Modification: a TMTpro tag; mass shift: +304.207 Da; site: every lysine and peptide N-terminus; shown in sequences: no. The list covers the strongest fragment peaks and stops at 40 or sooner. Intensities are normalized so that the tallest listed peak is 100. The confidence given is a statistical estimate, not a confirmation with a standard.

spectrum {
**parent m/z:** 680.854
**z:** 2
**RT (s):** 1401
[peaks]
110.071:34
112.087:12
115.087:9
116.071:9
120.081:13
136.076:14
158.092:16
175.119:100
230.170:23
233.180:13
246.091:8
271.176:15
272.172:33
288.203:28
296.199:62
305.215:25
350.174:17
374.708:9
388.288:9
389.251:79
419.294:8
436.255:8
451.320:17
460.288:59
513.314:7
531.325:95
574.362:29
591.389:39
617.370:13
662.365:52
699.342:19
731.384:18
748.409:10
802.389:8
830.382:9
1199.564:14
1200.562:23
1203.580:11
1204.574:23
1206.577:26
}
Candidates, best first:
1. RSC[+47.9847]MAATLR, probability 0.85
Elemental formula: C47[13C]7H98N16[15N]2O18S2; Theoretical neutral mass: 1359.6923 Da; Backbone bonds with an ion: 6 of 8; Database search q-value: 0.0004; Source protein: Nuclear RNA export factor 1 (NXF1, Q9UBU9)
Peaks accounted for:
imm(R-NH3)	112.09
y1-NH3	158.09
y1	175.12
y2-NH3	271.18
y2	288.20
whole tag	305.22
y3	389.25
y4	460.29
y5-H2O	513.31
y5	531.33
y6	662.37
b3	699.34
a4	802.39
b4	830.38

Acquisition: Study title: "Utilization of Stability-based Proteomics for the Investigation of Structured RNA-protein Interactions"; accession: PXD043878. Material from Homo sapiens was analysed. Proteins were proteolysed with trypsin. Fragmentation by HCD; spectra measured on Orbitrap Exploris 480.